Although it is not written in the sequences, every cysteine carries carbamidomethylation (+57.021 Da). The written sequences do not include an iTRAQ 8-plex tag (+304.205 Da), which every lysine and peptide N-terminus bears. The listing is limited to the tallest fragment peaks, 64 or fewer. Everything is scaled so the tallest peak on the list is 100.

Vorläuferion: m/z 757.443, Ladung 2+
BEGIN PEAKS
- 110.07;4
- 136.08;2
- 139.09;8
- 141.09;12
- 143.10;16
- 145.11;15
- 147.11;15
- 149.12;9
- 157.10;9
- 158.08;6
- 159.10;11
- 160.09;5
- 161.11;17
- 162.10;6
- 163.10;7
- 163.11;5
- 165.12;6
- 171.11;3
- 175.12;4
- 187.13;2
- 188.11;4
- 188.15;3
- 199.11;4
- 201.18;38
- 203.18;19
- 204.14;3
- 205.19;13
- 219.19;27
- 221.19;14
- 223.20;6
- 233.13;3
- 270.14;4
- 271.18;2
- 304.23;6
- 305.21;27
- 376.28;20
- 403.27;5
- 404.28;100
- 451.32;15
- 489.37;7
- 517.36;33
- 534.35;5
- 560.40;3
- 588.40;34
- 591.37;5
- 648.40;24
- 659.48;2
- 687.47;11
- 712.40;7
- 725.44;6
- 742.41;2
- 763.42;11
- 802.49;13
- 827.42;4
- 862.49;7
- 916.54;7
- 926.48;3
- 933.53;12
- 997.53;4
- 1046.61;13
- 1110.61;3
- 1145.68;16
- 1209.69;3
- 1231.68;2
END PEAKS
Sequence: VIAVDGGM(ox)K
Reliability: 99%
Modified residues: oxidation on M8 | Chemical formula: C52[13C]14H116N16[15N]2O19S | Share of listed intensity explained: 52% | From protein: Carbamoyl phosphate synthase arginine-specific large chain (PHATRDRAFT_24195, B7GEG8) | Location: 170-178 | Protein's organism: Phaeodactylum tricornutum | Order not shown by the fragments: none
Matched peaks: cleaved tag at 305.21; a1 at 376.28; b1 at 404.28; y1 at 451.32; a2 at 489.37; b2 at 517.36; y2-CH4SO at 534.35; a3 at 560.40; b3 at 588.40; y3-CH4SO at 591.37; y4-CH4SO at 648.40; b4 at 687.47; y4 at 712.40; precursor-CH4SO 2+ at 725.44; y5-CH4SO at 763.42; b5 at 802.49; y5 at 827.42; y6-CH4SO at 862.49; b7 at 916.54; y6 at 926.48; y7-CH4SO at 933.53; y7 at 997.53; y8-CH4SO at 1046.61; y8 at 1110.61

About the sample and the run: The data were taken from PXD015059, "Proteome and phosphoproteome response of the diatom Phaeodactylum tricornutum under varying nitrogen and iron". Sample organism: Phaeodactylum tricornutum. Recorded for this sample: material: cells. Cleavage enzyme: trypsin. Instrument | LTQ Orbitrap Velos.